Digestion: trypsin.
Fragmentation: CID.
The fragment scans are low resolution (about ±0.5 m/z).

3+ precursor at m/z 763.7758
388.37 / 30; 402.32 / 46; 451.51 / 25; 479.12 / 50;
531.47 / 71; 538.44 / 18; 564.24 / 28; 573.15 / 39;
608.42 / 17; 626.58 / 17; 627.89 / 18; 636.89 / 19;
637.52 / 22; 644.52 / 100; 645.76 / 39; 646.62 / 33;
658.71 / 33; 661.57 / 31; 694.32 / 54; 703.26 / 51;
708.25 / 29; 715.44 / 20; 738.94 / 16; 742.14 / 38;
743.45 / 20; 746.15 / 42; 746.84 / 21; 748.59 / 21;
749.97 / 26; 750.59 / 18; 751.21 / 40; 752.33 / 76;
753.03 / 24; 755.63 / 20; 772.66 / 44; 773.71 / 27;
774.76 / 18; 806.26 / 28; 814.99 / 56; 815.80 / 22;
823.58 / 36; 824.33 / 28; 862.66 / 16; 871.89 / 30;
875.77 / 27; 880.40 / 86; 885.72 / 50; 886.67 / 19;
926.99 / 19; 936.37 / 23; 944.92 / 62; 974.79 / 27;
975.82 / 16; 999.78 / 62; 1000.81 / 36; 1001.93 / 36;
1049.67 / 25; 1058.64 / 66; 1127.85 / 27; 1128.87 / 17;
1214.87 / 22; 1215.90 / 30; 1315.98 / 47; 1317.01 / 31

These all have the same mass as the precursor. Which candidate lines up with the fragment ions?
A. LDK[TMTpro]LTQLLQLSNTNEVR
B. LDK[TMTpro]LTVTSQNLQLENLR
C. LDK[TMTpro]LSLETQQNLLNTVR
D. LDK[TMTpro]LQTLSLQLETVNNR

LDK[TMTpro]LTVTSQNLQLENLR, labeled B. b and y ion matches: 6 for A, 23 for B, 8 for C and 8 for D.

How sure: very strong, 99%
Labelled peaks: {"y3": 402.32, "y4": 531.47, "b7²⁺": 538.44, "y5-H2O": 626.58, "y5": 644.52, "y11²⁺": 658.71, "b3": 661.57, "b10²⁺": 703.26, "y12²⁺": 708.25, "y6-NH3": 755.63, "y6": 772.66, "y6 iso1": 773.71, "y14-H2O²⁺": 806.26, "b12²⁺": 823.58, "b5": 875.77, "b13²⁺": 880.40, "y7": 885.72, "y7 iso1": 886.67, "b14²⁺": 944.92, "b6": 974.79, "b6 iso1": 975.82, "y8": 999.78, "y8 iso1": 1000.81, "y9": 1127.85, "y9 iso1": 1128.87, "y10": 1214.87, "y11": 1315.98, "y11 iso1": 1317.01}